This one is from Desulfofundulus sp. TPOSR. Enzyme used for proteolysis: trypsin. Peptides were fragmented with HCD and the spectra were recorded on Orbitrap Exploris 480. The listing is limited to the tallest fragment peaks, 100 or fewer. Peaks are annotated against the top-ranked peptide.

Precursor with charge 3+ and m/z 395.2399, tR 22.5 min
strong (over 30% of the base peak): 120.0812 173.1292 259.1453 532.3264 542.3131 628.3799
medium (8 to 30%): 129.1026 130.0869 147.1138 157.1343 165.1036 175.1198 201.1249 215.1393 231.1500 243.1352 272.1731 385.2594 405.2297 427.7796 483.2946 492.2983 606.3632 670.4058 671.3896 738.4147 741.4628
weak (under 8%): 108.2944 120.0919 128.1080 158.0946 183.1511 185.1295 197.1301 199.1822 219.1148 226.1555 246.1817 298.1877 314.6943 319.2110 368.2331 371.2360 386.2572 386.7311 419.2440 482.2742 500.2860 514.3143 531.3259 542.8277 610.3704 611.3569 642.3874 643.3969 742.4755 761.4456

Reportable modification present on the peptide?
Nope.

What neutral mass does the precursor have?
1182.698 Da, obtained as 3 × (m/z − 1.00728).

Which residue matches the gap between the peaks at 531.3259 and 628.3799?
gap=97.0540; residue=proline (P); residue mass=97.0528

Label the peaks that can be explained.
| m/z | ion |
|---|---|
| 147.1138 | y1 |
| 246.1817 | y2 |
| 531.3259 | y4 |
| 628.3799 | y5 |
| 314.6943 | y5^2+ |
| 741.4628 | y6 |
| 371.2360 | y6^2+ |
| 427.7796 | y7^2+ |
| 492.2983 | y8^2+ |
| 201.1249 | b2 |
| 129.1026 | y1-18 |
| 130.0869 | y1-17 |
| 610.3704 | y5-18 |
| 611.3569 | y5-17 |
| 483.2946 | y8-18^2+ |
| 173.1292 | a2 |
| 482.2742 | internal PREV |

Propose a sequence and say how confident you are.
{"SIELLPREVK": "99%"}

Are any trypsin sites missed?
Yes: after R7 (1 in all).

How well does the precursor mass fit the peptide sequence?
The theoretical value, m/z 395.2397, yields a relative error of +0.5 ppm.

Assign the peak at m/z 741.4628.
The peak at m/z 741.4628 is the ion y6, which here means the last 6 residues (LPREVK), charge 1+.

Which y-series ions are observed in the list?
y1, y2, y4, y5, y6, y7 and y8.